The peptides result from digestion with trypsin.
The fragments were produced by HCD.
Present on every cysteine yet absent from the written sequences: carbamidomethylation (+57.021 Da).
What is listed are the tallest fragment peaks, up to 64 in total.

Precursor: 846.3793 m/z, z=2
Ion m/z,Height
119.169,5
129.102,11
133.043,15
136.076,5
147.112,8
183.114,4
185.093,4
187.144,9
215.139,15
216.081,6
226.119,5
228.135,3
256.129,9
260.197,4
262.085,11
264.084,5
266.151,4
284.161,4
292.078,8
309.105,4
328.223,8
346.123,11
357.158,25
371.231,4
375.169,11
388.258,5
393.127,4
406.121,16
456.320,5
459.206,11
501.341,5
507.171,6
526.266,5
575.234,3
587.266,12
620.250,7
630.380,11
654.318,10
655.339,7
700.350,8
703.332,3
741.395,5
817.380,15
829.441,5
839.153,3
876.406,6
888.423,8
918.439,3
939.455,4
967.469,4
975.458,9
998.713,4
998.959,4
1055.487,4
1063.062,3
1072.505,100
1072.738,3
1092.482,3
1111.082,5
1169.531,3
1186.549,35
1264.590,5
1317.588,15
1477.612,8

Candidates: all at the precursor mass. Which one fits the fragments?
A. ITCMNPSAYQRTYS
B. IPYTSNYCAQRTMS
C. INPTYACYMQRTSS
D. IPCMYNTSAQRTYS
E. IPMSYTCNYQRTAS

A fits best.

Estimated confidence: very strong
Assignments:
133.04 → C(cam) immonium
136.08 → Y immonium
185.09 → int(PS)
187.14 → a(2)+
215.14 → b(2)+
256.13 → int(PSA)
262.09 → int(TC)
264.08 → int(CM-CO)
292.08 → int(CM)
357.16 → b(3)-H2O+
375.17 → b(3)+
393.13 → int(TCM)
406.12 → int(CMN)
507.17 → int(TCMN)
526.27 → y(4)+
620.25 → b(5)+
654.32 → y(5)+
703.33 → b(12)-H2O++
817.38 → y(6)+
888.42 → y(7)+
975.46 → y(8)+
1055.49 → y(9)-NH3+
1072.51 → y(9)+
1169.53 → y(10)-NH3+
1186.55 → y(10)+
1317.59 → y(11)+
1477.61 → y(12)+